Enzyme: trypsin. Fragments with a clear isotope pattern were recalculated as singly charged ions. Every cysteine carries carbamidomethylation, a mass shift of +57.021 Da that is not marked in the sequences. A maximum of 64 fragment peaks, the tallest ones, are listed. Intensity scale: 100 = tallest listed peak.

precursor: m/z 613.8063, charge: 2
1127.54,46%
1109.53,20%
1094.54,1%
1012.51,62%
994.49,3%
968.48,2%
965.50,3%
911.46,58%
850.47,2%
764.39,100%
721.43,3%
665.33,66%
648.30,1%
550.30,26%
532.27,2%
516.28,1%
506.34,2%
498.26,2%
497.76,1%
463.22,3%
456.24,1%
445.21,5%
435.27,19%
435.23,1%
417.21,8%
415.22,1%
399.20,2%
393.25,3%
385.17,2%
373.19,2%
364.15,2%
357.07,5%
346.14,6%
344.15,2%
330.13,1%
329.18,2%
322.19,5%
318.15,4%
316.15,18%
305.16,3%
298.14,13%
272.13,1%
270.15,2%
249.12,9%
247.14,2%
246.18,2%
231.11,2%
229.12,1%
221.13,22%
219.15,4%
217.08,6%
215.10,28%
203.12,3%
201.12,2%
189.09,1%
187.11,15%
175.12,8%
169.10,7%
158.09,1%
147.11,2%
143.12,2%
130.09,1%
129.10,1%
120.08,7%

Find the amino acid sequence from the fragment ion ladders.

Charge 2+ and m/z 613.8063 put the neutral mass of the precursor at 1225.598 Da.

Beginning at water plus a proton (19.018), read the y ions from the C-terminus:
y1 175.12: +156.10 = R
y2 322.19: +147.07 = F
y3 435.27: +113.08 = L/I
y4 550.30: +115.03 = D
y5 665.33: +115.03 = D
y6 764.39: +99.06 = V
y7 911.46: +147.07 = F
y8 1012.51: +101.05 = T
y9 1127.54: +115.03 = D
Last y ion to whole peptide (MH+): 99.07 = V

The b series goes from the N-terminus, and its starting value is a proton (1.007):
b2 215.10: +214.09 = a gap that could be D + V
b3 316.15: +101.05 = T
b4 463.22: +147.07 = F

We match the spectrum to VDTFVDDLFR, calculated mass 1225.598 Da. Caveat: nothing in these steps tells L from I.

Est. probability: 99%
Peak assignments: 175.12 -> y1, 322.19 -> y2, 435.27 -> y3, 550.30 -> y4, 665.33 -> y5, 764.39 -> y6, 911.46 -> y7, 456.24 -> y7++, 1012.51 -> y8, 1127.54 -> y9, 215.10 -> b2, 316.15 -> b3, 463.22 -> b4, 158.09 -> y1-NH3, 305.16 -> y2-NH3, 648.30 -> y5-NH3, 497.76 -> y8-H2O++, 1109.53 -> y9-H2O, 298.14 -> b3-H2O, 445.21 -> b4-H2O, 187.11 -> a2, 435.23 -> a4, 189.09 -> internal-DT-CO, 201.12 -> internal-DL-CO, 217.08 -> internal-DT, 219.15 -> internal-FV-CO, 221.13 -> internal-TF-CO, 229.12 -> internal-DL, 231.11 -> internal-TF-H2O, 247.14 -> internal-FV, 249.12 -> internal-TF, 330.13 -> internal-VDD, 344.15 -> internal-DDL, 346.14 -> internal-DTF-H2O, 364.15 -> internal-DTF, 120.08 -> imm(F)